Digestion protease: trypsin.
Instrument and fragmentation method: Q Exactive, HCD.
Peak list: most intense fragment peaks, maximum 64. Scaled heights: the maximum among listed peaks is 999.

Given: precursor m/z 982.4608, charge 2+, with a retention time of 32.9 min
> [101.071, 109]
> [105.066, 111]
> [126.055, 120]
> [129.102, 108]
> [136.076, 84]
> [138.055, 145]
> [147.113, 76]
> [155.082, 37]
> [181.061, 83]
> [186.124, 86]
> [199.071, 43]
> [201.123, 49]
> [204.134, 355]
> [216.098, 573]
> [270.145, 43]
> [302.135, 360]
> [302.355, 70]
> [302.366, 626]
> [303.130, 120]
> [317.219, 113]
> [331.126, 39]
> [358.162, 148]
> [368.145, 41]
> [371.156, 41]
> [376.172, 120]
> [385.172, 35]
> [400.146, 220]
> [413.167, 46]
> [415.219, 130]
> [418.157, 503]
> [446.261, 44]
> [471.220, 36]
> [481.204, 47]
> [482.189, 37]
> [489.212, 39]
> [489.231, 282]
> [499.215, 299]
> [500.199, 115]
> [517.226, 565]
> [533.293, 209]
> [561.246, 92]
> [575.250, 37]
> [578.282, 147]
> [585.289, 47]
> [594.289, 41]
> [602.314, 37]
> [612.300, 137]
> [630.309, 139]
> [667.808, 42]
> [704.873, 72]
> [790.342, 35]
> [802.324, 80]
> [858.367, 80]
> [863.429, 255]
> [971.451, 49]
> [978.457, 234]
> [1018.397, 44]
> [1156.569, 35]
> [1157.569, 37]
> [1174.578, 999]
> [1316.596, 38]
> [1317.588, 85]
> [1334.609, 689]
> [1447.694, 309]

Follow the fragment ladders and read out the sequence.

The uncharged mass of the precursor at m/z 982.4608 (2+) is 1962.907 Da.

The y ladder begins at 19.018 (water plus a proton) and is read from the C-terminus:
y1 147.113: +128.095 = K
y2 204.134: +57.021 = G
y3 317.219: +113.085 = L/I
y4 446.261: +129.042 = E
y5 533.293: +87.032 = S
y ion 863.429: +330.136 = a gap, not read here
y ion 978.457: +115.028 = D
y ion 1174.578: +196.121 = a gap that could be P + V
y ion 1334.609: +160.031 = C(+57.02)
y ion 1447.694: +113.085 = L/I
Mass difference, last y ion to MH+: 516.22 = a gap, not read here

With a proton (1.007) as the starting point, the b ladder from the N-terminus reads:
b2 216.098: +215.091 = a gap that could be N + T, or Q + S
b3 303.130: +87.032 = S
b4 418.157: +115.027 = D
b5 517.226: +99.069 = V
b6 630.309: +113.083 = L/I
b7 790.342: +160.033 = C(+57.02)

These steps get as far as <215.091>SDVLC(cam)<196.121>D<330.136>SELGK, leaving the gaps open. Leu and Ile weigh the same, so both are written L.

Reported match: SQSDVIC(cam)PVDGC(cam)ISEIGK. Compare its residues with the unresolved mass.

SQ accounts for the 215.091 gap (calc. 215.091).
PV accounts for the 196.121 gap (calc. 196.121).
GC(cam)I accounts for the 330.136 gap (calc. 330.136).
The peptide's calculated mass is 1962.903 Da.

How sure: 99%
Assigned peaks:
imm Q: 101.071
y1-H2O: 129.102
y1: 147.113
y2-H2O: 186.124
b2-NH3: 199.071
internal IS: 201.123
y2: 204.134
b2: 216.098
internal SDV: 302.135
b3: 303.130
y3: 317.219
internal QSD: 331.126
b4-H2O: 400.146
internal SDVI: 415.219
b4: 418.157
y4: 446.261
a5: 489.231
b5-H2O: 499.215
b5-NH3: 500.199
b5: 517.226
y5: 533.293
a6: 602.314
b6-H2O: 612.300
b6: 630.309
y12++: 667.808
b7: 790.342
y8: 863.429
y9: 978.457
y11-H2O: 1156.569
y11-H2O isotope: 1157.569
y11: 1174.578
y12-H2O: 1316.596
y12-NH3: 1317.588
y12: 1334.609
y13: 1447.694